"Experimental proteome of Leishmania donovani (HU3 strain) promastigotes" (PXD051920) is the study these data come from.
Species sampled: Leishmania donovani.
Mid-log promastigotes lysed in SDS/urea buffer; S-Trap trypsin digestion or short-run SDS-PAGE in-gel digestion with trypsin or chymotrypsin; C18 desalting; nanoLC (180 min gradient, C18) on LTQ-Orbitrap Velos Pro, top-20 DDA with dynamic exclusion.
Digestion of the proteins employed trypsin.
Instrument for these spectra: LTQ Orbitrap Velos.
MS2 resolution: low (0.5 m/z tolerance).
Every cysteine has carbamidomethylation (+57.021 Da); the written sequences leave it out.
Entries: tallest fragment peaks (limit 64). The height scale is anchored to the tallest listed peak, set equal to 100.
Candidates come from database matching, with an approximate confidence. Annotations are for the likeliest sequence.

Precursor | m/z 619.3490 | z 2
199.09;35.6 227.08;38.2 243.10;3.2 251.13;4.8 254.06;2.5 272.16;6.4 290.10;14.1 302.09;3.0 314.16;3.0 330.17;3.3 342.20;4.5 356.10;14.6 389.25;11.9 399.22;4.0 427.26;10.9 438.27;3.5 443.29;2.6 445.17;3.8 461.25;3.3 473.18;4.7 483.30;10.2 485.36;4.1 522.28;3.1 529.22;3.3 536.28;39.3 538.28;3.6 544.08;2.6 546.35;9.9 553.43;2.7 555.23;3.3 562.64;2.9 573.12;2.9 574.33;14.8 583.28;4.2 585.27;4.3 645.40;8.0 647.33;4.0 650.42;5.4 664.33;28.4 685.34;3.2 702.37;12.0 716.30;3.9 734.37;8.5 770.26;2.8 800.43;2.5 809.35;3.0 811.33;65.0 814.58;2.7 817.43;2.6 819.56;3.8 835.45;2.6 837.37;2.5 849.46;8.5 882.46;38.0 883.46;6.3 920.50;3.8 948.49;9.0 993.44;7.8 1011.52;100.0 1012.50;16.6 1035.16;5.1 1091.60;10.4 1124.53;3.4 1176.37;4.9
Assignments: 199.09 [a2], 227.08 [b2], 272.16 [y2-H2O], 290.10 [y2], 356.10 [b3], 389.25 [y3], 399.22 [a4], 427.26 [b4], 536.28 [y4], 546.35 [a5], 574.33 [b5], 647.33 [y5-NH3], 664.33 [y5], 685.34 [b6-NH3], 702.37 [b6], 811.33 [y6], 849.46 [b7], 882.46 [y7], 883.46 [y7 M+1], 920.50 [a8], 948.49 [b8], 993.44 [y8-H2O], 1011.52 [y8], 1012.50 [y8 M+1], 1091.60 [b9], 1124.53 [y9]
Call: LLEAFQFVE[+14.0157]K, 0.90
Mods: methylation on E9; Formula: C60H92N12O16; Mass error: +6.5 ppm; Bond coverage: 9 of 9; Observed mass: 1236.683 Da